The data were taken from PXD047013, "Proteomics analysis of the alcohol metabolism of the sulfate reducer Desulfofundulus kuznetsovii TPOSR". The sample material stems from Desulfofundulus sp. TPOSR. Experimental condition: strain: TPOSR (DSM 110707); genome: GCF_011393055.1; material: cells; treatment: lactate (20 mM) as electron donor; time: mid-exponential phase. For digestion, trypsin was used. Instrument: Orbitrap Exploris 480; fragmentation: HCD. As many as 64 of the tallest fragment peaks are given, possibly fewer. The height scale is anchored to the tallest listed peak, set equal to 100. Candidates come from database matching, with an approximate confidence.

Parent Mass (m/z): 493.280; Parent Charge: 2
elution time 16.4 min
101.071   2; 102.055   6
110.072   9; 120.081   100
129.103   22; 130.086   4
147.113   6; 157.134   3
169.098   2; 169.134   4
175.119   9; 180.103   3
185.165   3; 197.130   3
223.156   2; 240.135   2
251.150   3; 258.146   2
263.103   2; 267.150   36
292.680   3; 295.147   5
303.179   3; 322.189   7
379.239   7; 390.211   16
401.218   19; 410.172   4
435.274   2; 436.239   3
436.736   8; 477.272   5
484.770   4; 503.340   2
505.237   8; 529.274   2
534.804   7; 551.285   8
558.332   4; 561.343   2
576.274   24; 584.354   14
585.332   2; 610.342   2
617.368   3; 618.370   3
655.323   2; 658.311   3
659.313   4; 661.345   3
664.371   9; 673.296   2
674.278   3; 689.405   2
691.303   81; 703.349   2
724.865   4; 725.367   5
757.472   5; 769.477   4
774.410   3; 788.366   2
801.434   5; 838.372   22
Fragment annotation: [(147.113, "y1 +K"), (551.285, "y4 +FQE"), (664.371, "y5 +L"), (801.434, "y6 +H"), (401.218, "y6^2"), (436.736, "y7^2 +A"), (322.189, "b3 +LAH"), (435.274, "b4 +L"), (129.103, "y1-18"), (130.086, "y1-17"), (258.146, "y2-18"), (157.134, "a2"), (484.770, "prec-17^2"), (101.071, "imm Q"), (102.055, "imm E"), (110.072, "imm H"), (120.081, "imm F")]
Proposed peptides:
1. LAHLFQEK, probability 99%
Mods: none
Molecular formula: C46H72N12O12
Matched intensity: 40%
Probable co-eluting peptide: FFDADSQR [z=2] - y1 175.119, b2 295.147, y2 303.179, y3 390.211, b3 410.172, y4 505.237, y5 576.274, y6 691.303, y7 838.372